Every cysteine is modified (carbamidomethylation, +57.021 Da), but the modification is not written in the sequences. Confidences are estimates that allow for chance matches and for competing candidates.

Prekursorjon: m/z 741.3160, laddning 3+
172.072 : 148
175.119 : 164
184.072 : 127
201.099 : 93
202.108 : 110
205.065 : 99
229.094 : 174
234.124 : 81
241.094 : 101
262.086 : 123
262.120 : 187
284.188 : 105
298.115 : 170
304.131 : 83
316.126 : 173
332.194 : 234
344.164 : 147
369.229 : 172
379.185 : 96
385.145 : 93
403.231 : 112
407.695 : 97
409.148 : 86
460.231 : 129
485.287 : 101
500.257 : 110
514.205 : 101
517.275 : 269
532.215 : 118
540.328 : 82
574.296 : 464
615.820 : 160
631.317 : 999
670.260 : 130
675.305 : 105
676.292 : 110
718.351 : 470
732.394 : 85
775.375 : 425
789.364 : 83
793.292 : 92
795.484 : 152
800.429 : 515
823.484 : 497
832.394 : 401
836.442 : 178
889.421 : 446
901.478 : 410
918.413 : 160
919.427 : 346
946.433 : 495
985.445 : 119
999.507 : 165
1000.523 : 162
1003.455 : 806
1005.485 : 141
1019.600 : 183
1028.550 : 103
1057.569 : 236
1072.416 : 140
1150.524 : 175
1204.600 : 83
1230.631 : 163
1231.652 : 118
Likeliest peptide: GGGGSSFGGM(ox)FNFGGGGGSGGGGAGGAK, probability 0.99
Mods: oxidation on M10
Formula: C91H132N30O34S
Calculated monoisotopic mass: 2220.9243 Da
Share of listed intensity explained: 55%
Bonds covered: 15 of 27
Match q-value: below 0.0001
Source protein: Uncharacterized protein (Esi_0231_0015, D7FSC2)
Position in protein: 527-554
Taxon: Ectocarpus siliculosus
Order not fixed by the main ion series: S6-N12, G25-K28
Matched peaks: 631.317 -> y9, 1003.455 -> y15, 946.433 -> y14, 718.351 -> y10, 574.296 -> y8, 889.421 -> y13, 775.375 -> y11, 832.394 -> y12, 517.275 -> y7, 332.194 -> y4, 262.120 -> int(FN), 1150.524 -> y16, 229.094 -> b4, 316.126 -> b5, 298.115 -> b5-H2O, 172.072 -> b3, 1072.416 -> b12, 262.086 -> int(GGM(ox)), 985.445 -> y15-H2O, 532.215 -> b7-H2O, 403.231 -> y5, 205.065 -> int(GM(ox)), 407.695 -> y12-H2O^2+, 379.185 -> y11-H2O^2+, 385.145 -> b6-H2O, 201.099 -> a4, 793.292 -> b10-H2O, 234.124 -> int(FN-CO)

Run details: The sample originates from Ectocarpus siliculosus. The sample: strain: Ec32; material: histones from isolated nuclei; extract: acid-extracted histones, SDS-PAGE gel band, protease digest. Digestion enzyme: trypsin. Instrument and fragmentation method: Q Exactive HF-X, HCD.